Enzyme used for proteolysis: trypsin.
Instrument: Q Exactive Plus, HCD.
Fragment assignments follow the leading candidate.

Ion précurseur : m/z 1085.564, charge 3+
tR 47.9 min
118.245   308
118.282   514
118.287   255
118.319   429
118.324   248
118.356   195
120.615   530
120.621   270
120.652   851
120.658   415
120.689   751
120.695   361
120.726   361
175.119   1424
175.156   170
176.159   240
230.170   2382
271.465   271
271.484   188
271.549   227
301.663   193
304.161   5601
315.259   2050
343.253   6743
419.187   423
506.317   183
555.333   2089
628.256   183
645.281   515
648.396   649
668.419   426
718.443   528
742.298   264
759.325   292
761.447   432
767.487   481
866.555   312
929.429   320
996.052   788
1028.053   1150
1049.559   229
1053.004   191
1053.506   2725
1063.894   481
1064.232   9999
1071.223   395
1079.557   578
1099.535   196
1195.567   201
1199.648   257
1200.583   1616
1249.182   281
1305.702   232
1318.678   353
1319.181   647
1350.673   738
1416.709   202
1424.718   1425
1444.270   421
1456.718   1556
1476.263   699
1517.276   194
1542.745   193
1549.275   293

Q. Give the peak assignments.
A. y1 +R 175.119; y2 +E 304.161; y3 +D 419.187; y5 +PE 645.281; y6 +N 759.325; y8 +AV 929.429; y10 +AV 1099.535; y11 +T 1200.583; y25++ 1350.673; y27++ +PD 1456.718; b1 +(+229.16)-L 343.253; b3 +PD 555.333; b4 +L 668.419; b5 +V 767.487; b6 +V 866.555; b10++ 648.396; b12++ +PE 761.447; b17++ 1028.053; b23++ 1305.702; b26++ +PED 1476.263; y5-NH3 628.256; y6-NH3 742.298; y25-CH4SO++ 1318.678; y27-CH4SO++ 1424.718; a1 315.259; p-CH4SO+++ 1064.232; p-H2O+++ 1079.557; whole tag 230.170; y25-CH4SO++ isotope 1319.181

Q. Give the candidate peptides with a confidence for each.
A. (+229.16)-LPDLVVATTRPETM(+15.99)LGDTAVAVNPEDER 99%

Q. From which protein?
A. Valine--tRNA ligase (valS, A0ABX6NJ08), residues 218 to 245.

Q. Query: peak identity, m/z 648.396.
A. m/z 648.396 represents b10++, namely the first 10 residues (LPDLVVATTR), charge 2+.

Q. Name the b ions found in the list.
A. b1, b3, b4, b5, b6, b10, b12, b17, b23 and b26.

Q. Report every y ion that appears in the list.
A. y1, y2, y3, y5, y6, y8, y10, y11, y25 and y27.